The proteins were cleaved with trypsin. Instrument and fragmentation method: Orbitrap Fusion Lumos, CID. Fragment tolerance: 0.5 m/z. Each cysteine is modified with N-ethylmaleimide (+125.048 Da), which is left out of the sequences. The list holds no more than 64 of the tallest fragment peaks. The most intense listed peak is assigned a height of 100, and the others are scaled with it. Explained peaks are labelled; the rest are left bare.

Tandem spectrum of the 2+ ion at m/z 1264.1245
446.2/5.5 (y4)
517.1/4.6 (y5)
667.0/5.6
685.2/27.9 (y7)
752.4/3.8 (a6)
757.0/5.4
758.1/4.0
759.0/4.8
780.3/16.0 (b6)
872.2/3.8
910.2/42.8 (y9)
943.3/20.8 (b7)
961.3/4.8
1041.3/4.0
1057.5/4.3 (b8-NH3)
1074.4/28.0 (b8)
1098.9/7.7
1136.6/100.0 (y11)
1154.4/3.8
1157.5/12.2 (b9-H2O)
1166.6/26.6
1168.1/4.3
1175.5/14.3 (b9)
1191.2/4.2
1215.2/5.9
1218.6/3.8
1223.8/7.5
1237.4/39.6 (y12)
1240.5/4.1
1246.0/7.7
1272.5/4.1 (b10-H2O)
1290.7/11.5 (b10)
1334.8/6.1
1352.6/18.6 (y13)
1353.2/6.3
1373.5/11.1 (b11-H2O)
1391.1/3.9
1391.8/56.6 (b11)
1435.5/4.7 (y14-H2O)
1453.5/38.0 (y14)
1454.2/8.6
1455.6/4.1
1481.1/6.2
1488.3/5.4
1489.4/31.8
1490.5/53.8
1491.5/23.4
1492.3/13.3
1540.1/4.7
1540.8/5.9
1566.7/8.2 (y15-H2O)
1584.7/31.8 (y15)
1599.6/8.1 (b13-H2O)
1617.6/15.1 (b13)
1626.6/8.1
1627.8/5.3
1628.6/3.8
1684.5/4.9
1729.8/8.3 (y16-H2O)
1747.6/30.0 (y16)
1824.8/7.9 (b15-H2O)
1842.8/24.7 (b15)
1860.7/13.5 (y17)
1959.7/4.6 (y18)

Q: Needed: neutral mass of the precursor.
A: The neutral mass is 2526.234 Da, from (m/z − 1.00728) × 2.

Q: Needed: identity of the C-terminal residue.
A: Lysine [K].

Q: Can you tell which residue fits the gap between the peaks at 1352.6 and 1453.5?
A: Between the peaks lies a gap of 100.9, matching threonine (T), for which the residue mass is 101.0.

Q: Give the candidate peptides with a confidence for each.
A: LYYQVLYMTDTPEPQPAALEGK
P(correct): 99%
Alternative assignments: nothing close

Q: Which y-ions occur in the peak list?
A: y4, y5, y7, y9, y11, y12, y13, y14, y15, y16, y17 and y18.

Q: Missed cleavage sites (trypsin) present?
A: No site was missed.

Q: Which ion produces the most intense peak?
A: The peak at m/z 1136.6 is assigned to y11, which represents the last 11 residues (PEPQPAALEGK), charge 1+.